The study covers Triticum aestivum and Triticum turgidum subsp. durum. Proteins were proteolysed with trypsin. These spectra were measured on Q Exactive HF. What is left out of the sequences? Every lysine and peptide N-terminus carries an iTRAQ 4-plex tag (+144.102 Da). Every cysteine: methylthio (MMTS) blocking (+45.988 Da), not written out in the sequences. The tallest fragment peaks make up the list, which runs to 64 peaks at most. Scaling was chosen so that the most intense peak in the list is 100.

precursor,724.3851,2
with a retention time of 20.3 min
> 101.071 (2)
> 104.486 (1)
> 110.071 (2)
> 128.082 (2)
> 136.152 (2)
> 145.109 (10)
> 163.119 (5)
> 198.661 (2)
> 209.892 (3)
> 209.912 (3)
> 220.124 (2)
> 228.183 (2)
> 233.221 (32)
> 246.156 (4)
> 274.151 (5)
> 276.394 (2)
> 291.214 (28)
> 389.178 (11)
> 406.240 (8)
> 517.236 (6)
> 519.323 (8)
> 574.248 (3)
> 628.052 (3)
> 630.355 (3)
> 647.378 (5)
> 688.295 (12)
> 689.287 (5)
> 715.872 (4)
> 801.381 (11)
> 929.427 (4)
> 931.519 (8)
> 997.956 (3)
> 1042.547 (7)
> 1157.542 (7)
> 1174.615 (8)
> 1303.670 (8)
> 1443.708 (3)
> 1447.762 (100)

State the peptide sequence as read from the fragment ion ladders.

From precursor m/z 724.3851 and charge 2+, the neutral mass comes to 1446.756 Da.

y series, read from the C-terminus, starting from water plus a proton (19.018):
y1 291.214: +272.196 = K(+144.10)
y2 406.240: +115.026 = D
y3 519.323: +113.083 = L/I
y4 647.378: +128.055 = Q
y 931.519: +284.141 = a gap consistent with F + H, or Q + R
y 1174.615: +243.096 = a gap consistent with D + Q, or E + N, or G + W
The last y ion falls 273.15 short of MH+, which corresponds to E with the terminal +144.10

b-ion series, N-terminus onward, starting at 1.007 (a proton):
b1 274.151: +273.144 = E with the terminal +144.10
b2 389.178: +115.027 = D
b3 517.236: +128.058 = Q
b4 574.248: +57.012 = G
b5 688.295: +114.047 = N
b6 801.381: +113.086 = L/I
b7 929.427: +128.046 = Q
b9 1157.542: +228.115 = a gap consistent with D + L/I, or E + V
Delta (MH+ - H2O - last b): 272.21 = K(+144.10)

EDQGNIQIDK, calculated mass 1446.756 Da, is the peptide that was matched. These steps cannot tell L from I.

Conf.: confident, 99%
Peaks accounted for: Q immonium at 101.071, intact tag at 145.109, a1 at 246.156, b1 at 274.151, y1 at 291.214, b2 at 389.178, y2 at 406.240, b3 at 517.236, y3 at 519.323, b4 at 574.248, y4-NH3 at 630.355, y4 at 647.378, b5 at 688.295, parent-NH3++ at 715.872, b6 at 801.381, b7 at 929.427, y7 at 931.519, y8-NH3 at 1042.547, b9 at 1157.542, y9 at 1174.615, parent at 1447.762